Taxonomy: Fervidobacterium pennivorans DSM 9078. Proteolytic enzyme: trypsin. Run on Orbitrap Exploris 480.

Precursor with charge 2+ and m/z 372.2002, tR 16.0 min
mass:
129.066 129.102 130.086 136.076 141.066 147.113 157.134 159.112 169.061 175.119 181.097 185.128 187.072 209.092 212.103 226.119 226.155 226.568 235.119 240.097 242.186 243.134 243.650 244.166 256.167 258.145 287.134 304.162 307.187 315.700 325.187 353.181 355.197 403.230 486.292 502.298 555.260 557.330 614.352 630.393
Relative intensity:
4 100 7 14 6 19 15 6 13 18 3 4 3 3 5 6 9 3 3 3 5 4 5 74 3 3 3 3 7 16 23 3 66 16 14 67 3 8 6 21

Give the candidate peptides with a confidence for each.
EGAIEPK 0.99

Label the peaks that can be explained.
y1 = 147.11 | y2 = 244.17 | y4 = 486.29 | y4^2 = 243.65 | y5 = 557.33 | y6 = 614.35 | b2 = 187.07 | y1-H2O = 129.10 | y1-NH3 = 130.09 | y2-H2O = 226.16 | y3-H2O = 355.20 | b2-H2O = 169.06 | b3-H2O = 240.10 | b4-H2O = 353.18

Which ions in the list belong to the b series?
b2.

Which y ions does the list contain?
y1, y2, y4, y5 and y6.

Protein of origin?
Uncharacterized protein, gamma-carboxymuconolactone decarboxylase subunit like protein (Ferpe_0427, H9UAM4), residues 44 to 50.